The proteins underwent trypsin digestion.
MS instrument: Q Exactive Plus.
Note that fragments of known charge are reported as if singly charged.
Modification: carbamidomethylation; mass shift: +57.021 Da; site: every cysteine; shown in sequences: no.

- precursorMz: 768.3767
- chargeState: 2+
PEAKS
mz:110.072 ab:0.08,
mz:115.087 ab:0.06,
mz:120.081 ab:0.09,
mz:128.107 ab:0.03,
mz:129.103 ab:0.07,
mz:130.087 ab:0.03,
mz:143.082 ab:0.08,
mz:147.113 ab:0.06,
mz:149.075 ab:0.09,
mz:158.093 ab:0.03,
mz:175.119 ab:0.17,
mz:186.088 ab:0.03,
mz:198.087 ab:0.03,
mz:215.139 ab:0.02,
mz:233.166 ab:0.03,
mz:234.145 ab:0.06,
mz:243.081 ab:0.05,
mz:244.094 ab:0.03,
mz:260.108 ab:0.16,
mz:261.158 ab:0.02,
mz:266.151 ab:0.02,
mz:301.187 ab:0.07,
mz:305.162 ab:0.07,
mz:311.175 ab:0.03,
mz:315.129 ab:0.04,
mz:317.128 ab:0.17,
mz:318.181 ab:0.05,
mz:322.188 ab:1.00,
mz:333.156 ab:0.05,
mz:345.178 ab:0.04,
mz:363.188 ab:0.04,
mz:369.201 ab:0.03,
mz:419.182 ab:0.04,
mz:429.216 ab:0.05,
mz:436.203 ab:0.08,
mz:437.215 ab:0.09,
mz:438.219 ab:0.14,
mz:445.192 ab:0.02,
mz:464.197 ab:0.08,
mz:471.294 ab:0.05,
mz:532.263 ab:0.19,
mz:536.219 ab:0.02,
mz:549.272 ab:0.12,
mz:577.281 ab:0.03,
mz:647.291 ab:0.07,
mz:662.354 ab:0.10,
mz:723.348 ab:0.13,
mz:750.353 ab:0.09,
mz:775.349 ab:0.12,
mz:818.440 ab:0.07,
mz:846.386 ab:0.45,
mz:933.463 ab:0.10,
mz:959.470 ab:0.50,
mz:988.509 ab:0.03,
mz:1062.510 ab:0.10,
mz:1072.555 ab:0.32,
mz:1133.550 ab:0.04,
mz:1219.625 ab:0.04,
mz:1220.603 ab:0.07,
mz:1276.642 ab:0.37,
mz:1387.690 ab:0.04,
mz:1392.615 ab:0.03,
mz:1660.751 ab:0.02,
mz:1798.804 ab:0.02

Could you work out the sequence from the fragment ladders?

The 2+ precursor at m/z 768.3767 corresponds to a neutral mass of 1534.739 Da.

From a start of water plus a proton (19.018), the y ions read from the C-terminal end:
y1 175.119: +156.101 = R
y3 369.201: +194.082 = a gap that may be G + H (this step gives no order)
y4 532.263: +163.062 = Y
y5 647.291: +115.028 = D
y6 775.349: +128.058 = Q
y7 846.386: +71.037 = A
y8 959.470: +113.084 = L/I
y9 1072.555: +113.085 = L/I
y10 1219.625: +147.070 = F
y11 1276.642: +57.017 = G
Delta (MH+ - last y): 259.10 = a gap that may be C(+57.02) + V, or M + Q (this step gives no order)

b ladder (N-terminus first), start = proton (1.007):
b2 260.108: +259.101 = a gap that may be C(+57.02) + V, or M + Q (this step gives no order)
b3 317.128: +57.020 = G
b4 464.197: +147.069 = F
b5 577.281: +113.084 = L/I

Reading, N- to C-terminus: <259.101>GFLLAQDY<194.082>R (unresolved stretches are given as masses). Mass does not tell L from I, so L stands for either.

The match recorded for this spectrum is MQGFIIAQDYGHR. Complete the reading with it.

259.101: MQ, 259.099 by calculation
194.082: GH, 194.080 by calculation
Peptide mass: 1534.735 Da (calculated).

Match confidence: 99%
Peak annotations:
y1: 175.119
y3: 369.201
y4: 532.263
y5: 647.291
y6: 775.349
y7: 846.386
y8: 959.470
y9: 1072.555
y10: 1219.625
y11: 1276.642
b2: 260.108
b3: 317.128
b4: 464.197
b5: 577.281
y1-NH3: 158.093
y12-NH3: 1387.690
b2-NH3: 243.081
a4: 436.203
internal QG: 186.088
internal FI-CO: 233.166
internal QD: 244.094
internal FI: 261.158
internal AQD: 315.129
internal GFI: 318.181
internal QGF: 333.156
immonium H: 110.072
immonium F: 120.081